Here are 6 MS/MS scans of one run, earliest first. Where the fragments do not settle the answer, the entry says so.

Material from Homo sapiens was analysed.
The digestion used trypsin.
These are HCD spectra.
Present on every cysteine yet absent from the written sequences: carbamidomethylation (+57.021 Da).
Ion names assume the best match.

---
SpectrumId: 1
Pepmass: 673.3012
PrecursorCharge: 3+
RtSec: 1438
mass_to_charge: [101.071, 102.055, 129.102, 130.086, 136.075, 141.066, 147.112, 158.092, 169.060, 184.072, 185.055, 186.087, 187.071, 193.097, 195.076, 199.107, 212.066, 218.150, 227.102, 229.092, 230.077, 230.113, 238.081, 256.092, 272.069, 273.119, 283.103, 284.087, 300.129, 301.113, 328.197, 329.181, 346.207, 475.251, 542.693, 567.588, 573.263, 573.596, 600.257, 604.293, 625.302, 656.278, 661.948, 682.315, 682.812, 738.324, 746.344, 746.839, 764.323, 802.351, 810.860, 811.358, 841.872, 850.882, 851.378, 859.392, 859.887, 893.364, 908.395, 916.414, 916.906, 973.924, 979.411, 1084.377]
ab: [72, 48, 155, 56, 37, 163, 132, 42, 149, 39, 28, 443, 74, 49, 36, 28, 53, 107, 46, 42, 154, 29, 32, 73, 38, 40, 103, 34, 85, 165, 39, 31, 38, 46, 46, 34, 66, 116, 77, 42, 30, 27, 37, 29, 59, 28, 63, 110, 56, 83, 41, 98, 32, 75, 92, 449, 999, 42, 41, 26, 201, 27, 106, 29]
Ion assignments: y1 147.11, y2 218.15, y3 346.21, y4 475.25, y5 604.29, y6 764.32, y7 893.36, y11²⁺ 682.32, y12²⁺ 746.34, y13²⁺ 810.86, y14²⁺ 859.39, y14³⁺ 573.26, y15²⁺ 916.91, y16²⁺ 973.92, b2 186.09, b3 301.11, y1-H2O 129.10, y1-NH3 130.09, y3-H2O 328.20, y3-NH3 329.18, y13-NH3²⁺ 802.35, y14-NH3²⁺ 850.88, b2-NH3 169.06, b3-H2O 283.10, b3-NH3 284.09, a2 158.09, a3 273.12, int(PE-CO) 199.11, int(PE) 227.10, int(NN[+0.9840]) 230.08, int(PEQNR) 625.30, Q immonium 101.07, E immonium 102.06, y14³⁺ iso1 573.60, y12²⁺ iso1 746.84, y14-NH3²⁺ iso1 851.38
Rank 1: ANN[+0.9840]PEQNRLSECEEQAK
Conf.: 0.75
Other possibilities: ANNPEQ[+0.9840]NRLSECEEQAK (0.15); ANNPEQN[+0.9840]RLSECEEQAK (0.10)

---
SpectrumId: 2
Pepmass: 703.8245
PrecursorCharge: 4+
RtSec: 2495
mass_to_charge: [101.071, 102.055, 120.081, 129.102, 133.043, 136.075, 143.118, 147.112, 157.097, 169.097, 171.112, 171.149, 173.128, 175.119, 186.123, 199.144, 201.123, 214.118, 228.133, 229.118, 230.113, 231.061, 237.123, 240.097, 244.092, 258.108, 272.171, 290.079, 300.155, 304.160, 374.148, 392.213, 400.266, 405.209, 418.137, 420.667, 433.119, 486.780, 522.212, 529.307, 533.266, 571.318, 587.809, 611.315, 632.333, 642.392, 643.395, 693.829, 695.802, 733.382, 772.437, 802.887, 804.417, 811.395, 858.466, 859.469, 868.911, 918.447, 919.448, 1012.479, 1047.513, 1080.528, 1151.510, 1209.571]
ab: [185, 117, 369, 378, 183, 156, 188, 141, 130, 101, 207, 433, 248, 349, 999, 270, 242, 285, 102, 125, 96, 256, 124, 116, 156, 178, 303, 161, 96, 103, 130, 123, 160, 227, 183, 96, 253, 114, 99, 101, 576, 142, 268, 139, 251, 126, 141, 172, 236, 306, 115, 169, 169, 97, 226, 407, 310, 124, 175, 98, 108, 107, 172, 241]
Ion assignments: y1 175.12, y2 304.16, y3 405.21, y4 533.27, y5 632.33, y6 733.38, y7 804.42, y8 919.45, y9 1047.51, y14²⁺ 811.40, y15²⁺ 868.91, y16²⁺ 918.45, y18²⁺ 1012.48, b2 214.12, b3 374.15, y14-NH3²⁺ 802.89, a2 186.12, int(CEQ) 418.14, Q immonium 101.07, E immonium 102.06, F immonium 120.08, C(cam) immonium 133.04
Rank 1: NVCEQGTSTVDQNFGKQDATVQTER
Conf.: 0.99

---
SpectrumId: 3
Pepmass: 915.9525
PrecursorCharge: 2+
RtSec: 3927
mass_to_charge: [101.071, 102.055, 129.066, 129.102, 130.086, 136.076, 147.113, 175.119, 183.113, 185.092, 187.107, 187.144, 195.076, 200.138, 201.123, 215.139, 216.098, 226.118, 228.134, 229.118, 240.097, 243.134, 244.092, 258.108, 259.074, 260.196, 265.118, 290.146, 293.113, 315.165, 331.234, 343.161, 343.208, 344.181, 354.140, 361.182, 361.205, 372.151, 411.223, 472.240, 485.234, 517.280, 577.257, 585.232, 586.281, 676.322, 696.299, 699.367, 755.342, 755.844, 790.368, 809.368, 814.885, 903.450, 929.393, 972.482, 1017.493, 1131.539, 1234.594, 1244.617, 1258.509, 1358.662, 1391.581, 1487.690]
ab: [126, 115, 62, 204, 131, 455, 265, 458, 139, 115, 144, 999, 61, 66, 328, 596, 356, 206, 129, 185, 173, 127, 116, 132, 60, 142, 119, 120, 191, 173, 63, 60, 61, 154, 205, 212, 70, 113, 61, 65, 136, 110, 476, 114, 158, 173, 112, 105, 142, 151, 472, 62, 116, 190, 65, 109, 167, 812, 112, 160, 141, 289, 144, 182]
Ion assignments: y1 175.12, y2 290.15, y3 361.18, y5 577.26, y6 676.32, y7 790.37, y8 903.45, y9 1017.49, y10 1131.54, y11 1244.62, y12 1358.66, b2 215.14, b3 344.18, b4 472.24, b5 586.28, b6 699.37, a2 187.14, int(VS) 187.11, int(NI-CO) 200.14, int(NI) 228.13, int(EQ-H2O) 240.10, int(IE) 243.13, int(EQ) 258.11, int(EQN-H2O) 354.14, int(EQN) 372.15, int(IEQN) 485.23, Q immonium 101.07, E immonium 102.06
Rank 1: TIEQNINNLNVSEADR selected as M+1
Conf.: 0.90

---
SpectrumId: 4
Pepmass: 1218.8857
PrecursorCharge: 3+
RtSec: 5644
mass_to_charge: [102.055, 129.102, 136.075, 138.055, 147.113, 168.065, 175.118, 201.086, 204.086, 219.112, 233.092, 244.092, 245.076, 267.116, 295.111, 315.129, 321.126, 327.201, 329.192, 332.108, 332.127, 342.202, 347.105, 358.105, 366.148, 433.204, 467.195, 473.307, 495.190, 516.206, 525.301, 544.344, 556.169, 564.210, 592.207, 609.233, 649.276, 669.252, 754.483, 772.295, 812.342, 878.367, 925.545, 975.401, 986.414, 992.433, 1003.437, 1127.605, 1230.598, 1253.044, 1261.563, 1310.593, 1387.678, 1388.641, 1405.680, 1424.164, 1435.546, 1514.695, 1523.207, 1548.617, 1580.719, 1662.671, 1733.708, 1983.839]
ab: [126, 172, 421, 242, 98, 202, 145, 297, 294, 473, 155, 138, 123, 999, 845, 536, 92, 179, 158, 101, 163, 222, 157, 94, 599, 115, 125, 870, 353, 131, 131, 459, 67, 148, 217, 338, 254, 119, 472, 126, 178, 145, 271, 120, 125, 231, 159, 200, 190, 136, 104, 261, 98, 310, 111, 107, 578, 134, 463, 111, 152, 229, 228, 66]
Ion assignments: y1 147.11, y4 473.31, y5 544.34, y7 754.48, y9 925.55, y11 1127.61, y23²⁺ 1310.59, y25²⁺ 1388.64, y26²⁺ 1424.16, y28²⁺ 1523.21, b2 295.11, b3 366.15, b4 495.19, b5 609.23, b8 878.37, y1-H2O 129.10, y13-H2O 1387.68, y28-NH3²⁺ 1514.70, b5-NH3 592.21, a2 267.12, a4 467.20, int(AE) 201.09, int(EN) 244.09, int(ED) 245.08, int(AEN) 315.13, int(VVQ) 327.20, int(MAE) 332.13, int(PTAGVV) 525.30, E immonium 102.06, Y immonium 136.08
Rank 1: YMAENPTAGVVQEEEEDNLEYDSDGNPIAPTKK selected as M+1
Conf.: 0.90

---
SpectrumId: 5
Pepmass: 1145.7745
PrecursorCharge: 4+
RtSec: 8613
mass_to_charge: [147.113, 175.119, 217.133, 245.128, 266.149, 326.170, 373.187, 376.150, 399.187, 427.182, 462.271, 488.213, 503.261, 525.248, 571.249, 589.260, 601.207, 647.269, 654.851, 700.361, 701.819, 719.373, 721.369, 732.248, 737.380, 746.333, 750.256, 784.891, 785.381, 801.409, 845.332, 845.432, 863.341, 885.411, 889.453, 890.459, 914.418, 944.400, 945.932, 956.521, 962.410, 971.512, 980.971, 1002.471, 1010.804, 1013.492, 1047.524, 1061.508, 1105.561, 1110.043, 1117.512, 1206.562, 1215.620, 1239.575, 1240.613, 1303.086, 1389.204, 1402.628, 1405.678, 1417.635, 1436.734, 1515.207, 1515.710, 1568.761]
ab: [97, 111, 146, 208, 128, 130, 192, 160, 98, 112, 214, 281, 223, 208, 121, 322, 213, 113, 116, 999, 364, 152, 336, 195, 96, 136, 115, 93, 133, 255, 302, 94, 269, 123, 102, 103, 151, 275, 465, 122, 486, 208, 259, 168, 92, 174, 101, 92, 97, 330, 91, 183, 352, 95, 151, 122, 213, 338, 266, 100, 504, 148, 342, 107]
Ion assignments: y1 147.11, y7 845.43, y9 1061.51, y12 1402.63, y12²⁺ 701.82, y13 1515.71, y16²⁺ 945.93, y17²⁺ 1002.47, y19²⁺ 1117.51, y22²⁺ 1303.09, y26²⁺ 1515.21, y31³⁺ 1206.56, y32³⁺ 1239.58, b7 750.26, b8 863.34, b9 962.41, b6-H2O 601.21, b7-H2O 732.25, b8-H2O 845.33, b9-H2O 944.40, int(PVE) 326.17, int(PFQ) 373.19, int(PDY) 376.15, int(PFQD) 488.21, int(PFQDT) 589.26
Rank 1: SESGEEMLVPFQDTPVEVEQNTELPDYLPEDESPTKEQDK selected as M+1
Conf.: 0.90

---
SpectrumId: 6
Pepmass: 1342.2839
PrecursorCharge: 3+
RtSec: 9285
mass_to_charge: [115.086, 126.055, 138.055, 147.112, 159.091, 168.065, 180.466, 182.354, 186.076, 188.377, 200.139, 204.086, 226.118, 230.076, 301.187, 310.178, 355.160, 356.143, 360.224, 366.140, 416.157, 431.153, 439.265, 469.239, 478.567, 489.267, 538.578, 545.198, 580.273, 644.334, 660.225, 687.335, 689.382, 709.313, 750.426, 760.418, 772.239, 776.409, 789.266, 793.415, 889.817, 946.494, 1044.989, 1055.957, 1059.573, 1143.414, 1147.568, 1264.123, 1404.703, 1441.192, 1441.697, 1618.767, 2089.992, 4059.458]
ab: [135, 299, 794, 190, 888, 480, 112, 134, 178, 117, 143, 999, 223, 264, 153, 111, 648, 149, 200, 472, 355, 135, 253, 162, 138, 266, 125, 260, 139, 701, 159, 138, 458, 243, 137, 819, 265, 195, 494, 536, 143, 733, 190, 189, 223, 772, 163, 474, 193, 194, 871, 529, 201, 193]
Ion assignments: y1 147.11, y4 360.22, y5 489.27, y7 689.38, y8 760.42, y9 946.49, y10 1059.57, y13 1404.70, y19²⁺ 1044.99, y23²⁺ 1264.12, y26²⁺ 1441.19, b2 230.08, b3 416.16, b4 545.20, b5 660.23, b6 789.27, b9 1143.41, y2-H2O 200.14, b6-NH3 772.24, int(PQ) 226.12, int(EPQ) 355.16, int(WED) 431.15, int(PNKV) 439.27, int(EPNK) 469.24, int(PQEPQ) 580.27, int(PQEPQE) 709.31, W immonium 159.09, y26²⁺ iso1 1441.70
Rank 1: DNWEDEPQEPQEPNKVPLEDTETDELWASLEAAAK selected as M+1
Conf.: 0.60
Other possibilities: DNWEDEPQEPQ[+0.9840]EPNKVPLEDTETDELWASLEAAAK (0.30)